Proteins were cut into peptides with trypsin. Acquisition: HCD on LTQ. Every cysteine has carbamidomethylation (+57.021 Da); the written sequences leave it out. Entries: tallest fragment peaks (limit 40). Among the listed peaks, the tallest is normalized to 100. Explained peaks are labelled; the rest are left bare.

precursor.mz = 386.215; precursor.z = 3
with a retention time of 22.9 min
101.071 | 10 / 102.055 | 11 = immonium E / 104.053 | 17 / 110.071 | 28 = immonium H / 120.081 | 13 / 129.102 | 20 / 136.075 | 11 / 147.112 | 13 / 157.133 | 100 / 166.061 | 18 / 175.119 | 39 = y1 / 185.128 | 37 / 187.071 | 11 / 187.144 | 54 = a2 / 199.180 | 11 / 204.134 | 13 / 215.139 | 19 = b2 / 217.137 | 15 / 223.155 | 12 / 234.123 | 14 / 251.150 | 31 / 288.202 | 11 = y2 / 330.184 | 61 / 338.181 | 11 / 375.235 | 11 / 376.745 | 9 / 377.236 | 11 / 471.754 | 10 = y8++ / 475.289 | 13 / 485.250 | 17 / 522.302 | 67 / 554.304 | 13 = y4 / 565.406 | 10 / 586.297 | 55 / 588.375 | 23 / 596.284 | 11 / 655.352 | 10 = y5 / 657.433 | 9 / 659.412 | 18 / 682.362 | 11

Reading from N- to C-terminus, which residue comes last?
R, that is, arginine.

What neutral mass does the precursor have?
1155.623 Da, found by subtracting 1.00728 from the m/z and multiplying the difference by 3.

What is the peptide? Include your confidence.
TLSSLTHELR (0.99)